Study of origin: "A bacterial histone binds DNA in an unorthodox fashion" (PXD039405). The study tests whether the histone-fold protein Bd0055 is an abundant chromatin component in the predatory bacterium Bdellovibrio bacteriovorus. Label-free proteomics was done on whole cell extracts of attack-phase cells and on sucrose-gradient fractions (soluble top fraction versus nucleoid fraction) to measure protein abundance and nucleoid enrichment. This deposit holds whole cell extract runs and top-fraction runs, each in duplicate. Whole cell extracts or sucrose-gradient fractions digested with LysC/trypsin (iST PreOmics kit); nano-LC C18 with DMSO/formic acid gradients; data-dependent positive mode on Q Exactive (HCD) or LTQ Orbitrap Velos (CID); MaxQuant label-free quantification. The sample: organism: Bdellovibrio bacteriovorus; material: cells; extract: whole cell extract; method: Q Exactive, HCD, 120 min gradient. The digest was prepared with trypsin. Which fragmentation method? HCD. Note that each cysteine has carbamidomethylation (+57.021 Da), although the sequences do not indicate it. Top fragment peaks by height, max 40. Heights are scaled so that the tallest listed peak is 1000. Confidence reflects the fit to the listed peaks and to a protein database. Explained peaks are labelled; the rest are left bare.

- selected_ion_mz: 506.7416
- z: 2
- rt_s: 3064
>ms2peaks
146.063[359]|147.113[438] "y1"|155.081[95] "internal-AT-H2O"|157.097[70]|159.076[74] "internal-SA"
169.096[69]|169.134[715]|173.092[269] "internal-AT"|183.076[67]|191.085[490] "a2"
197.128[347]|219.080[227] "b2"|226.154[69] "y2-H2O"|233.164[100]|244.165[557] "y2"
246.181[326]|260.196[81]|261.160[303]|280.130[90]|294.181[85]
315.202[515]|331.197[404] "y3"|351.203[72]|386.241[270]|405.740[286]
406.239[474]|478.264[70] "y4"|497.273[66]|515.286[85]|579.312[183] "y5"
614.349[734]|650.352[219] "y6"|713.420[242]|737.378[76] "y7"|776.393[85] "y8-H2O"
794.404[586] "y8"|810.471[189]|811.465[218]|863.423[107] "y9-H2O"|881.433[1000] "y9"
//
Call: MSGSATFSPK (0.99)
Chemical formula: C43H69N11O15S
Theoretical neutral mass: 1011.4695 Da
Precursor error: -0.9 ppm
Intensity explained: 46%
Backbone bonds with an ion: 9 of 9
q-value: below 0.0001
From protein: Protein tyrosine phosphatase (B9G79_12740, A0A1Z3NAB7)
Taxon: Bdellovibrio bacteriovorus
Stretches of unproven order: none